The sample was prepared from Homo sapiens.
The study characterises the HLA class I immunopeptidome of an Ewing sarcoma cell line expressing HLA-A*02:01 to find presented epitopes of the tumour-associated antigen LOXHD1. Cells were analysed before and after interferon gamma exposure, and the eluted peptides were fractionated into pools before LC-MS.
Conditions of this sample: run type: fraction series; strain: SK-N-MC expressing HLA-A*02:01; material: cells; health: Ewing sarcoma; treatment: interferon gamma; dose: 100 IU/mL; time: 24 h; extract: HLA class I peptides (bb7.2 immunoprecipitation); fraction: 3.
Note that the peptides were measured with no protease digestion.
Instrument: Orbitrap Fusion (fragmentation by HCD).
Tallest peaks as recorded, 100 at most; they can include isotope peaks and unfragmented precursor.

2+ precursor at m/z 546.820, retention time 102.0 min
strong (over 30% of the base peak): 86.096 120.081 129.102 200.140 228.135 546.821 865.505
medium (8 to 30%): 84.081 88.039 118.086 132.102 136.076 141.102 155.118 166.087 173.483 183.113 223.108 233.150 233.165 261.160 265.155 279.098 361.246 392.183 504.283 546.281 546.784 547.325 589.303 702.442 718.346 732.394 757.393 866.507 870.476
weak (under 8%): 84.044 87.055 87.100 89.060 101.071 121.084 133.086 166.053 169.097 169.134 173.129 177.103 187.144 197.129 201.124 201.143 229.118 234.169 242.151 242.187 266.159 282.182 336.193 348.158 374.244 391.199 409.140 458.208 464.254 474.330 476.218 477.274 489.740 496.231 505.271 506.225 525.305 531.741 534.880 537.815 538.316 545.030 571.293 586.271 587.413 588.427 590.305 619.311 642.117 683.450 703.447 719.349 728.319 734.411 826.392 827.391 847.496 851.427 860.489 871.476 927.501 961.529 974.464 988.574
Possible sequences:
* NIYDLIKTL (confidence 99%)
Intensity explained: 54%
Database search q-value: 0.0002
Order taken from the database: N1-I2
Fragment annotation:
132.10 y1+ +L
233.15 y2+ +T
361.25 y3+ +K
474.33 y4+ +I
587.41 y5+ +L
702.44 y6+ +D
865.51 y7+ +Y
228.14 b2+ +NI
391.20 b3+ +Y
506.23 b4+ +D
619.31 b5+ +L
732.39 b6+ +I
860.49 b7+ +K
961.53 b8+ +T
847.50 y7-H2O+
87.06 a1+
200.14 a2+
537.82 precursor-H2O++
546.82 precursor++
201.12 int(DL-CO)
229.12 int(DL)
242.19 int(IK)
279.10 int(YD)
392.18 int(IYD)
84.08 imm(K-NH3)
86.10 imm(L/I)
88.04 imm(D)
136.08 imm(Y)
87.10 imm(L/I) iso1
201.14 a2+ iso1
538.32 precursor-H2O++ iso1
547.33 precursor++ iso1
703.45 y6+ iso1
866.51 y7+ iso1